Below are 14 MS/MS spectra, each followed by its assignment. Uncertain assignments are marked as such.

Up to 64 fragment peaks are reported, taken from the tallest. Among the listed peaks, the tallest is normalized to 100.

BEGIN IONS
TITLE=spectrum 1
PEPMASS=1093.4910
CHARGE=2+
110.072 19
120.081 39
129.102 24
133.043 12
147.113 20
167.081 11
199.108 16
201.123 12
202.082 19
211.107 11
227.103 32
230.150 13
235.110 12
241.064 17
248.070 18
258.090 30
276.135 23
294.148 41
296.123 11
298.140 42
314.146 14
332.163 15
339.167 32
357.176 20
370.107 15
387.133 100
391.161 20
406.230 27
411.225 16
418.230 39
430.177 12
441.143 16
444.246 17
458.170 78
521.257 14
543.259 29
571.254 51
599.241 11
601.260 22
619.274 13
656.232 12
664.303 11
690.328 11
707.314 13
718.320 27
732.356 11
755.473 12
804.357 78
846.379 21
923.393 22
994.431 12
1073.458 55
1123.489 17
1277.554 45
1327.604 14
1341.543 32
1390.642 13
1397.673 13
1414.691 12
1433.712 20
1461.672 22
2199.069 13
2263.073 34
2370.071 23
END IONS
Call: EVQFDLIAM[Oxidation]EASEADDTGTK
P(correct): 99%
Also possible: n/a
Labelled peaks:
- y13-CH4SO, 1277.554
- immonium F, 120.081
- y13, 1341.543
- b3-H2O, 339.167
- y4, 406.230
- y1-H2O, 129.102
- y9, 923.393
- b5-H2O, 601.260
- internal-QFD, 391.161
- b3, 357.176
- y1, 147.113
- internal-IAM[Oxidation], 332.163
- y5, 521.257
- b5, 619.274
- y2-H2O, 230.150
- y7, 707.314
- a2, 201.123
- y10, 994.431
- b2-H2O, 211.107
- b6, 732.356

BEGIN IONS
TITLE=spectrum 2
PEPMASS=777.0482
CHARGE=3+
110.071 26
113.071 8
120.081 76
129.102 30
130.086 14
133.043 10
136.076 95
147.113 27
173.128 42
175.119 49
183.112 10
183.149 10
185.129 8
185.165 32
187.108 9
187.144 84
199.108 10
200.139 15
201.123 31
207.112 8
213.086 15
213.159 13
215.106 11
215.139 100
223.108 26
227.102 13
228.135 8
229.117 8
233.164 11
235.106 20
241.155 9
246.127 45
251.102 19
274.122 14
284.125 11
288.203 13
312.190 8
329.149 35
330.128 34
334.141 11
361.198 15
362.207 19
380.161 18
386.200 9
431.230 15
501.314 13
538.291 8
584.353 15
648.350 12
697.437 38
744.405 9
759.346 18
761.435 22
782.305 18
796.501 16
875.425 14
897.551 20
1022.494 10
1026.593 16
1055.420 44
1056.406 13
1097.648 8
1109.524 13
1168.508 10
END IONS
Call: C[Carbamidomethyl]IATGHNADDIAETVLM[Oxidation]NVLR
P(correct): 90%
Also possible: n/a
Labelled peaks:
- y1, 175.119
- a2, 246.127
- b10, 1055.420
- y6-CH4SO, 697.437
- immonium H, 110.071
- y6, 761.435
- y8-CH4SO, 897.551
- y7-CH4SO, 796.501
- y9-CH4SO, 1026.593
- y5-CH4SO, 584.353
- b2, 274.122
- y4, 501.314
- y2, 288.203
- y5, 648.350
- b11, 1168.508
- a1, 133.043
- y6-NH3, 744.405

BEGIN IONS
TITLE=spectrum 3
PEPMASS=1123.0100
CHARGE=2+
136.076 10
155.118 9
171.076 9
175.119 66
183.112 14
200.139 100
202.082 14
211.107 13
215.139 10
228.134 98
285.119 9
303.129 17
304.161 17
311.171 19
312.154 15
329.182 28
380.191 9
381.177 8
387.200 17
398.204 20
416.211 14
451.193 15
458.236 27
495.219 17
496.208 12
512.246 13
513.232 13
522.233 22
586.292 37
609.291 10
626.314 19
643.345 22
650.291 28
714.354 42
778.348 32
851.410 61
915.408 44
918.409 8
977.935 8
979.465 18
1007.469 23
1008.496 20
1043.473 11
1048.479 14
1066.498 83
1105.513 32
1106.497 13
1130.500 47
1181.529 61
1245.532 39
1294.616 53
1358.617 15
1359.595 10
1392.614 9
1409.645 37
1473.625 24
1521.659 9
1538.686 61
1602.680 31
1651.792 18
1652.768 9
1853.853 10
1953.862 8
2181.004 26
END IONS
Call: NLTSNLEDLDSQHQQAM[Oxidation]ER
P(correct): 99%
Also possible: n/a
Labelled peaks:
- a2, 200.139
- b2, 228.134
- y9-CH4SO, 1066.498
- y1, 175.119
- y7-CH4SO, 851.410
- y10-CH4SO, 1181.529
- y13-CH4SO, 1538.686
- y11-CH4SO, 1294.616
- y9, 1130.500
- y7, 915.408
- y6-CH4SO, 714.354
- y10, 1245.532
- y12-CH4SO, 1409.645
- y5-CH4SO, 586.292
- y6, 778.348
- y13, 1602.680
- y5, 650.291
- b3, 329.182
- y4-CH4SO, 458.236
- y12, 1473.625
- y4, 522.233
- b6, 643.345
- b4-H2O, 398.204
- b6-NH3, 626.314
- b3-H2O, 311.171
- y8-CH4SO, 979.465
- y2, 304.161
- y3-CH4SO, 387.200
- internal-TSN, 303.129
- b3-NH3, 312.154
- y3, 451.193
- y11, 1358.617
- internal-SN, 202.082
- b4, 416.211
- b5-H2O, 512.246
- b2-NH3, 211.107
- b5-NH3, 513.232
- y8, 1043.473
- internal-LT, 215.139
- internal-TSN-H2O, 285.119

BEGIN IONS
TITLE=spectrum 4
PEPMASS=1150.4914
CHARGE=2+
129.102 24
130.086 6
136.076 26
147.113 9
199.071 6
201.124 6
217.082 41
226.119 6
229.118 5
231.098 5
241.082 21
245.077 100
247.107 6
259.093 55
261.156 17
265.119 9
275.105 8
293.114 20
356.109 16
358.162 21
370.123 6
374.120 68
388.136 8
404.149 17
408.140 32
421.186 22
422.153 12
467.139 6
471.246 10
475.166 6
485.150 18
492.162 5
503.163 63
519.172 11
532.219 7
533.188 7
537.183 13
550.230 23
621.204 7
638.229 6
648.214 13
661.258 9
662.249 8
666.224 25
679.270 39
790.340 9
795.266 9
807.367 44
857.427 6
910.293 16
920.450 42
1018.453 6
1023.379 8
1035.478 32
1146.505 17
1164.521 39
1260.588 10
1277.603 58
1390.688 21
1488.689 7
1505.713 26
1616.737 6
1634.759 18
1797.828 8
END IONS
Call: DEEEYEDILEDIKEEC[Carbamidomethyl]NK
P(correct): 99%
Also possible: n/a
Labelled peaks:
- b2, 245.077
- b3, 374.120
- b4, 503.163
- y10, 1277.603
- internal-EE, 259.093
- y6, 807.367
- y7, 920.450
- a2, 217.082
- y5, 679.270
- y9, 1164.521
- y8, 1035.478
- internal-YED, 408.140
- y12, 1505.713
- immonium Y, 136.076
- b5, 666.224
- y1-H2O, 129.102
- y4, 550.230
- y3, 421.186
- y11, 1390.688
- internal-EDI, 358.162
- internal-EE-H2O, 241.082
- internal-EY, 293.114
- y13, 1634.759
- b4-H2O, 485.150
- y9-H2O, 1146.505
- y2, 261.156
- b3-H2O, 356.109
- b7, 910.293
- b5-H2O, 648.214
- internal-EYED, 537.183
- internal-EEY, 422.153
- internal-EDIL, 471.246
- y10-NH3, 1260.588
- y1, 147.113
- b6, 795.266
- internal-EY-CO, 265.119
- y5-H2O, 661.258
- y6-NH3, 790.340
- b8, 1023.379
- y14, 1797.828
- internal-EEE, 388.136
- internal-EY-H2O, 275.105
- y5-NH3, 662.249
- y4-H2O, 532.219
- y12-NH3, 1488.689
- y13-H2O, 1616.737
- a4, 475.166
- a5, 638.229
- y1-NH3, 130.086
- internal-DI-CO, 201.124
- internal-EEE-H2O, 370.123
- y8-NH3, 1018.453
- internal-DI, 229.118
- internal-EE-CO, 231.098

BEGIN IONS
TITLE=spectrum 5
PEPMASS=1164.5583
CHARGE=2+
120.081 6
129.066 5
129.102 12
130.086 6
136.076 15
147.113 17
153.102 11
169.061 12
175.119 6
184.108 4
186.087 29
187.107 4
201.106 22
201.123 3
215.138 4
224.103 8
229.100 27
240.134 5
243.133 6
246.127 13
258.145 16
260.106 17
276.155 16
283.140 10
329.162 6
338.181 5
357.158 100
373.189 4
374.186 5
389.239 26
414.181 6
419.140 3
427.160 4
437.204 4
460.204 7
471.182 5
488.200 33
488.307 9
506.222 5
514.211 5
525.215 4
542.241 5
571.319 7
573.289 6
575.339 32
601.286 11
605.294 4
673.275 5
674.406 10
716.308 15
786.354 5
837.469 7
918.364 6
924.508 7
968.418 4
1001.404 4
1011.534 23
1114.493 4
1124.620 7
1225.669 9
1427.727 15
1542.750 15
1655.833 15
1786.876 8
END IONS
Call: GQPMQMLDSDTISSYVSVIEK
P(correct): 99%
Also possible: n/a
Labelled peaks:
- internal-QPM, 357.158
- internal-PMQM, 488.200
- y5, 575.339
- b2, 186.087
- internal-PM, 229.100
- y3, 389.239
- y9, 1011.534
- internal-PM-CO, 201.106
- y1, 147.113
- internal-MQ, 260.106
- y2-H2O, 258.145
- y2, 276.155
- y14, 1542.750
- internal-PMQMLD, 716.308
- immonium Y, 136.076
- y13, 1427.727
- y15, 1655.833
- b2-NH3, 169.061
- y1-H2O, 129.102
- internal-PMQML, 601.286
- b3, 283.140
- y6, 674.406
- y11, 1225.669
- y4, 488.307
- y16, 1786.876
- y8, 924.508
- y7, 837.469
- y10, 1124.620
- b4, 414.181
- internal-IE, 243.133
- y1-NH3, 130.086
- b5, 542.241
- b6, 673.275
- internal-TI, 215.138
- internal-VS, 187.107
- b5-NH3, 525.215
- internal-QML, 373.189
- internal-SSYV, 437.204
- internal-DSDT, 419.140
- internal-IS, 201.123

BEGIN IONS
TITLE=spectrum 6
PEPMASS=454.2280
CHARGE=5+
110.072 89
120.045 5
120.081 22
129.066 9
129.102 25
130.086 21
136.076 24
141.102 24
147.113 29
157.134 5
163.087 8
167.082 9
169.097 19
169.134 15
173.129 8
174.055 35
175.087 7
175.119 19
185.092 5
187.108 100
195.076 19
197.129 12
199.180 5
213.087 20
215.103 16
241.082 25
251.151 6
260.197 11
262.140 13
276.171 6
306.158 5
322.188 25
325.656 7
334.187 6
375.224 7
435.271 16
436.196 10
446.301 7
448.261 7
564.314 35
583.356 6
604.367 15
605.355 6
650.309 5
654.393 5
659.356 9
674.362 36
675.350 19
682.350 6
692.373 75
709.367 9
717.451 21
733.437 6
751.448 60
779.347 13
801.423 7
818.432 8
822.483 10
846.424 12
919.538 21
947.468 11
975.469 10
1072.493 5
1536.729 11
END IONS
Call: EEDPVHIFDHEPAPAHSVLK
P(correct): 90%
Also possible: n/a
Labelled peaks:
- immonium H, 110.072
- y7, 751.448
- y1, 147.113
- y1-H2O, 129.102
- b2-H2O, 241.082
- immonium F, 120.081
- y1-NH3, 130.086
- y9, 919.538
- y2, 260.197
- y8, 822.483
- internal-PVHIFD, 709.367
- y4, 446.301
- y7³⁺, 251.151
- y5, 583.356
- y7-H2O, 733.437
- internal-PVH, 334.187
- y6, 654.393
- internal-PAH, 306.158

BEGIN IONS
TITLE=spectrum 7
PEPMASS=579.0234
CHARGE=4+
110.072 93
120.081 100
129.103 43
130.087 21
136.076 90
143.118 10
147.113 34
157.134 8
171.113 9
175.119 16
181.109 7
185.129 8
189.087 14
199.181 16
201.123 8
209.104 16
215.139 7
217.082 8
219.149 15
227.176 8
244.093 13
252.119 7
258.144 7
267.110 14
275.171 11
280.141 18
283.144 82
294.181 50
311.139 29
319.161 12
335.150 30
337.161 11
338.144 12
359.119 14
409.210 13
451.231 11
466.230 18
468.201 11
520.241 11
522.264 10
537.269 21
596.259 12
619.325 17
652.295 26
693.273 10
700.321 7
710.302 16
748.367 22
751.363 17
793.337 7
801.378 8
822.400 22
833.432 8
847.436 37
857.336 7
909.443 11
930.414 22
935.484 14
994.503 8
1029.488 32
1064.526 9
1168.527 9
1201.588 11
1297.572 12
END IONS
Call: AAHGMQNM[Oxidation]ALAHEIAVDQDFK
P(correct): 99%
Also possible: n/a
Labelled peaks:
- immonium F, 120.081
- immonium H, 110.072
- y2, 294.181
- y1-H2O, 129.103
- y1, 147.113
- y5, 652.295
- y7, 822.400
- y1-NH3, 130.087
- y4, 537.269
- b3, 280.141
- y6, 751.363
- b7, 710.302
- internal-AH, 209.104
- internal-DQD, 359.119
- internal-HE, 267.110
- y8, 935.484
- internal-DQ, 244.093
- y3, 409.210
- b6, 596.259
- internal-AHE, 338.144
- internal-LAHE, 451.231
- b5, 468.201
- y4-NH3, 520.241
- b4, 337.161
- y10, 1201.588
- internal-AV-CO, 143.118
- b7-NH3, 693.273
- internal-AV, 171.113
- y9, 1064.526
- internal-AL-CO, 157.134
- internal-AL, 185.129
- b8, 857.336
- b8-CH4SO, 793.337
- internal-AH-CO, 181.109

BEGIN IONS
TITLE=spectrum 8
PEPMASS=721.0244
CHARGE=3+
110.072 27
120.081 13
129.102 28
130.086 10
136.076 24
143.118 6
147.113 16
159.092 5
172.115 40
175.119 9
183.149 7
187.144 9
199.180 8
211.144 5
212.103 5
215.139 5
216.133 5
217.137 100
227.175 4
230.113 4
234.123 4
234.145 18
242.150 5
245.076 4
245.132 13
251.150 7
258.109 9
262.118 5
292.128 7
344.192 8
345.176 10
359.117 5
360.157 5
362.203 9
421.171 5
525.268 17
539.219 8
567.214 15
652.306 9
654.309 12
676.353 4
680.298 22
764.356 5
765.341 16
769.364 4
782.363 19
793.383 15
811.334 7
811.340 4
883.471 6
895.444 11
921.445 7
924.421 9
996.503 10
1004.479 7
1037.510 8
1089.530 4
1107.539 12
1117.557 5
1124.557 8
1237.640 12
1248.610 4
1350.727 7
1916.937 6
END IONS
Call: MLDENAHLIQTIQEYQSK
P(correct): 99%
Also possible: n/a
Labelled peaks:
- a2, 217.137
- y1-H2O, 129.102
- immonium H, 110.072
- immonium Y, 136.076
- y6, 782.363
- y2, 234.145
- y4, 525.268
- y6-NH3, 765.341
- y1, 147.113
- b2, 245.132
- y9-NH3, 1107.539
- y10, 1237.640
- y5, 654.309
- y7, 895.444
- y3-NH3, 345.176
- y8, 996.503
- y1-NH3, 130.086
- internal-TI-CO, 187.144
- b8, 924.421
- internal-QE, 258.109
- y3, 362.203
- y3-H2O, 344.192
- internal-LI-CO, 199.180
- b9, 1037.510
- y9, 1124.557
- internal-HL, 251.150
- y11, 1350.727
- internal-YQ, 292.128
- y16, 1916.937
- b3, 360.157
- y6-H2O, 764.356
- internal-TI, 215.139
- internal-QEY, 421.171
- internal-QT-H2O, 212.103
- internal-IQ, 242.150
- internal-DEN, 359.117
- y2-H2O, 216.133
- b11-H2O, 1248.610
- internal-DE, 245.076
- internal-LI, 227.175
- internal-QT, 230.113
- b7, 811.340

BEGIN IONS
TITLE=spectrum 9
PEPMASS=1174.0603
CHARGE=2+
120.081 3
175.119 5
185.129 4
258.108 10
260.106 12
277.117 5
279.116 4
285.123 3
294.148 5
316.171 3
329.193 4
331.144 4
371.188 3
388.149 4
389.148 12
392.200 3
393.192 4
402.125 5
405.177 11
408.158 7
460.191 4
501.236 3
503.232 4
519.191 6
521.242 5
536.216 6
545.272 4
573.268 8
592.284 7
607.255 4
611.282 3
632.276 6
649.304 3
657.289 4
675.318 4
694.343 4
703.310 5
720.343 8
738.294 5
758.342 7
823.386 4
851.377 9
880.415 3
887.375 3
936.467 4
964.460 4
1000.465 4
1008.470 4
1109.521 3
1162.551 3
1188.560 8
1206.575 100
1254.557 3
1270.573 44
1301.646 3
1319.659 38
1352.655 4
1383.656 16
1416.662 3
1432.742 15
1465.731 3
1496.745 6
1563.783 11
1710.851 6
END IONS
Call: LAMQEFMILPTGATSFSEAM[Oxidation]R
P(correct): 90%
Also possible: n/a
Labelled peaks:
- y12-CH4SO, 1206.575
- y12, 1270.573
- y13-CH4SO, 1319.659
- y13, 1383.656
- y14-CH4SO, 1432.742
- internal-MQE, 389.148
- y15-CH4SO, 1563.783
- internal-QEF, 405.177
- b7, 851.377
- b5, 573.268
- b6, 720.343
- internal-EFM, 408.158
- y16-CH4SO, 1710.851
- y14, 1496.745
- internal-MQEF, 536.216
- b6-NH3, 703.310
- y1, 175.119
- internal-EFMI, 521.242
- b2, 185.129
- a7, 823.386
- a8, 936.467
- b8, 964.460
- internal-AMQ, 331.144
- y3-CH4SO, 329.193
- a5, 545.272
- y10-CH4SO, 1008.470
- y3, 393.192
- immonium F, 120.081
- y8-CH4SO, 880.415
- internal-FMI, 392.200
- y11-CH4SO, 1109.521
- b3, 316.171

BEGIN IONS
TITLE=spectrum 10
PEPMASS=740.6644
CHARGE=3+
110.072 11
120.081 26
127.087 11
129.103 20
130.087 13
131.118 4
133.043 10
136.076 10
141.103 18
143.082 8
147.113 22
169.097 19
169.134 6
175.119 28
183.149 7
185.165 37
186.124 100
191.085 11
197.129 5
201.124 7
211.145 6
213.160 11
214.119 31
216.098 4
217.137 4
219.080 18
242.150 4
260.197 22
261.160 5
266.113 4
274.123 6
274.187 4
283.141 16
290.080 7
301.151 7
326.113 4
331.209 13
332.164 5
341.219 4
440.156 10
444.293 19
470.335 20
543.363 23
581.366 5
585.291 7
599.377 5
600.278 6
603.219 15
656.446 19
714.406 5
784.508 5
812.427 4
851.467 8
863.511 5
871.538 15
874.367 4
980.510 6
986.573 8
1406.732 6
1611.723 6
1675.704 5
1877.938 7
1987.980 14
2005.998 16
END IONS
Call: NVSMLC[Carbamidomethyl]EMM[Oxidation]QEHDEPILK
P(correct): 50%
Also possible: NVSMLC[Carbamidomethyl]EM[Oxidation]MQEHDEPILK (45%); NVSM[Oxidation]LC[Carbamidomethyl]EMMQEHDEPILK (5%)
The site of the modification is ambiguous.
Labelled peaks (best match):
- a2, 186.124
- b2, 214.119
- y2, 260.197
- y1, 147.113
- y1-H2O, 129.103
- y4, 470.335
- b3-H2O, 283.141
- y1-NH3, 130.087
- immonium H, 110.072
- immonium C(cam), 133.043
- y7, 851.467
- b3, 301.151
- y13-CH4SO, 1611.723
- y8, 980.510
- y13, 1675.704
- y6, 714.406
- y5, 599.377
- internal-SML, 332.164
- y5-H2O, 581.366

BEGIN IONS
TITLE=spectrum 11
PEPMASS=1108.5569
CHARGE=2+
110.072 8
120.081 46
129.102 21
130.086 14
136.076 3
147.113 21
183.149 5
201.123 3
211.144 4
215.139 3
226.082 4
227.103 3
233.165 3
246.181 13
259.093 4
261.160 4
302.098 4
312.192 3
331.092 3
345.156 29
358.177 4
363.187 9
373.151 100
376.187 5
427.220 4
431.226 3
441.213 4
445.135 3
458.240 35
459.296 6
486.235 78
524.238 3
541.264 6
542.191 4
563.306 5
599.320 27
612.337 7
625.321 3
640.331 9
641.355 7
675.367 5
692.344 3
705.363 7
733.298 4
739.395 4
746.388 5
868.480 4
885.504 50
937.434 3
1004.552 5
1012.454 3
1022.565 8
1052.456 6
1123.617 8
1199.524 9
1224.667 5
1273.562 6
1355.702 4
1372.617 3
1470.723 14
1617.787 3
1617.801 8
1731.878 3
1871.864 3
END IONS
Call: [Gln->pyro-Glu]-QNFLLFDMTTHPLTDNVVK
P(correct): 99%
Also possible: n/a
Labelled peaks:
- b3, 373.151
- b4, 486.235
- y8, 885.504
- immonium F, 120.081
- a4, 458.240
- a3, 345.156
- b5, 599.320
- y1-H2O, 129.102
- y1, 147.113
- y1-NH3, 130.086
- y13, 1470.723
- y2, 246.181
- internal-PLTDNV, 640.331
- y9, 1022.565
- immonium H, 110.072
- y10, 1123.617
- y14, 1617.801
- y4, 459.296
- internal-PLTDN, 541.264
- b6, 746.388
- y6, 675.367
- internal-PL-CO, 183.149
- internal-LFD, 376.187
- y9-H2O, 1004.552
- y11, 1224.667
- internal-PL, 211.144
- internal-PLTD, 427.220
- y12, 1355.702
- internal-FL, 261.160
- b2, 226.082
- y8-NH3, 868.480
- b16, 1871.864
- internal-FL-CO, 233.165
- internal-PLT, 312.192
- internal-LT, 215.139

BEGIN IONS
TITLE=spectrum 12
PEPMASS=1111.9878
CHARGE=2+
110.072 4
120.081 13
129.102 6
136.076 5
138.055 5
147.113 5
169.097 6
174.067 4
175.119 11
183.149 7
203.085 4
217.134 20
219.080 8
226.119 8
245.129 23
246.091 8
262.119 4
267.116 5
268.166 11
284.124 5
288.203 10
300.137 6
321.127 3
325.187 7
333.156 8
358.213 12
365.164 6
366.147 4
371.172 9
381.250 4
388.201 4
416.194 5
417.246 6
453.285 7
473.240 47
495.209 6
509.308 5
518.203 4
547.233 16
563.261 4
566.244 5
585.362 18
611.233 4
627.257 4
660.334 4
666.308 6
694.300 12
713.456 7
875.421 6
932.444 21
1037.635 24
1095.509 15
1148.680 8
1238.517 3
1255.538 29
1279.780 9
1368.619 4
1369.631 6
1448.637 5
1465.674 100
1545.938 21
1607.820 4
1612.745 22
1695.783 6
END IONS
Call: MGGFAM[Oxidation]FPIC[Carbamidomethyl]YGSQNEELR
P(correct): 98%
Also possible: n/a
Labelled peaks:
- y12, 1465.674
- y10, 1255.538
- y13, 1612.745
- y8, 932.444
- b6-CH4SO, 547.233
- y9, 1095.509
- immonium F, 120.081
- b7-CH4SO, 694.300
- internal-FPI, 358.213
- y1, 175.119
- y2, 288.203
- internal-PIC[Carbamidomethyl], 371.172
- internal-GGFA, 333.156
- b3, 246.091
- y11 M+1, 1369.631
- y3, 417.246
- y14-CH4SO, 1695.783
- y7, 875.421
- y12-NH3, 1448.637
- immonium Y, 136.076
- y11, 1368.619
- internal-GGF, 262.119
- internal-FAM[Oxidation], 366.147
- y5, 660.334
- b6, 611.233
- y10-NH3, 1238.517

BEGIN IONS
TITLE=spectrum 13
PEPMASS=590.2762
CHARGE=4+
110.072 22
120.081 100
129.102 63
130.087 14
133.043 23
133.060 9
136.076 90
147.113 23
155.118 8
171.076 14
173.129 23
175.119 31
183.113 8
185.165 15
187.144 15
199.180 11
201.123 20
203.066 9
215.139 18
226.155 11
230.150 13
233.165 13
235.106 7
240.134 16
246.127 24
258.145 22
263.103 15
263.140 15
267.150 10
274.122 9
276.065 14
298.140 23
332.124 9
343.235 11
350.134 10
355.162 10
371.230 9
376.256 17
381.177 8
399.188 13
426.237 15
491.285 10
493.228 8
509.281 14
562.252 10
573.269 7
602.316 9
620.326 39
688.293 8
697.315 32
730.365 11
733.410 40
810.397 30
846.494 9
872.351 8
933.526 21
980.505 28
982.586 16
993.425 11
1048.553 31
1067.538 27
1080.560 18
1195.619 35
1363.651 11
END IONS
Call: KPAEM[Oxidation]DSDC[Carbamidomethyl]LFDSLIEDTKK
P(correct): 99%
Also possible: n/a
Labelled peaks:
- immonium F, 120.081
- y1-H2O, 129.102
- y6, 733.410
- y5, 620.326
- y10, 1195.619
- y9, 1048.553
- y1, 147.113
- immonium C(cam), 133.043
- internal-PAE, 298.140
- y8, 933.526
- y3, 376.256
- b4, 426.237
- y1-NH3, 130.087
- b2, 226.155
- internal-FDS, 350.134
- y4, 491.285
- y7, 846.494
- internal-FDS-H2O, 332.124
- y5-H2O, 602.316
- b8-H2O, 872.351
- b6, 688.293
- b5, 573.269

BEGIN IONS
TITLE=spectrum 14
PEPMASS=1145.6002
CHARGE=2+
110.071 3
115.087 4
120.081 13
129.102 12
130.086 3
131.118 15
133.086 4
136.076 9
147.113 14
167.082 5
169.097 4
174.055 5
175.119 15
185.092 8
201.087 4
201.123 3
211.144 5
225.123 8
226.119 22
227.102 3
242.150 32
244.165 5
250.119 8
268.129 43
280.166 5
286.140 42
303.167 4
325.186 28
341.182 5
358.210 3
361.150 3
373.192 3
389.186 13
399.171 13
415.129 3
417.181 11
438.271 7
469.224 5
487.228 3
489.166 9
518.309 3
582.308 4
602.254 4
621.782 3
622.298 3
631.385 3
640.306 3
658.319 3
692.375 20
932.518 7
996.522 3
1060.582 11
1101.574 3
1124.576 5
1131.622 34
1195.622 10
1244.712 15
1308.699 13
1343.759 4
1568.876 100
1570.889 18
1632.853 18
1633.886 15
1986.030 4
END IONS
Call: LQPSTMPQVLAQATEILFM[Oxidation]R
P(correct): 90%
Also possible: n/a
Labelled peaks:
- y14-CH4SO, 1568.876
- y10-CH4SO, 1131.622
- b2, 242.150
- y1, 175.119
- y11, 1308.699
- immonium F, 120.081
- y9-CH4SO, 1060.582
- y10, 1195.622
- b2-NH3, 225.123
- y8-CH4SO, 932.518
- y9, 1124.576
- y3, 469.224
- y4, 582.308
- y4-CH4SO, 518.309
- b6-H2O, 640.306
- b6, 658.319
- y8, 996.522

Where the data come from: Organisms in this study: Spodoptera frugiperda and Trichoplusia ni. The protease used was trypsin. Fragments with a clear isotope pattern were recalculated as singly charged ions.